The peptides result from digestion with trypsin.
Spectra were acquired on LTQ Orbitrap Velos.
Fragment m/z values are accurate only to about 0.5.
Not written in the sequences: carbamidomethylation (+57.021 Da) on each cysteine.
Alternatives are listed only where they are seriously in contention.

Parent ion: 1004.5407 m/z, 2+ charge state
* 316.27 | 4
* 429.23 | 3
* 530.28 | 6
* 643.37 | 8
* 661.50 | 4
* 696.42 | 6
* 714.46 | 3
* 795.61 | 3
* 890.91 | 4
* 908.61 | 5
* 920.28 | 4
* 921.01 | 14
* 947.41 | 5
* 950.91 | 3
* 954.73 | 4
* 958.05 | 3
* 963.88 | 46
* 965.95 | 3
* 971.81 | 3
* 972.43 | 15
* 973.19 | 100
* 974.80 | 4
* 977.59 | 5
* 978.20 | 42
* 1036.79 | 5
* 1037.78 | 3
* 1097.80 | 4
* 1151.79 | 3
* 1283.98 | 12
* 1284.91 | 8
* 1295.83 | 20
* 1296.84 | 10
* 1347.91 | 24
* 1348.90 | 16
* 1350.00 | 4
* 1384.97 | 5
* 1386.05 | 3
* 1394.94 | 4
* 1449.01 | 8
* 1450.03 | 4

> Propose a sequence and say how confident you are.
MPFALTPVDKLVQFM[+15.9949]VR
Estimated confidence: confident, 99%

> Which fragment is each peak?
y5 696.42 | y6 795.61 | y7 908.61 | y8 1036.79 | y9 1151.79 | y11 1347.91 | y12 1449.01 | y15++ 890.91 | b6 661.50 | b9 972.43 | b4-H2O 429.23 | b6-H2O 643.37 | b9-H2O 954.73 | b12-NH3 1295.83 | y8 isotope 1037.78 | b12-NH3 isotope 1296.84 | y11 isotope 1348.90 | y12 isotope 1450.03

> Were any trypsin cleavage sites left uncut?
Cleavage was missed after K10, for a total of 1.

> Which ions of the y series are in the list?
y5, y6, y7, y8, y9, y11, y12 and y15.

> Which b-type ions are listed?
b6 and b9.

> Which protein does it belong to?
Uromodulin (UMOD, A0A8V0ZX78), residues 194 to 210; it is shared, with other genes numbering 1.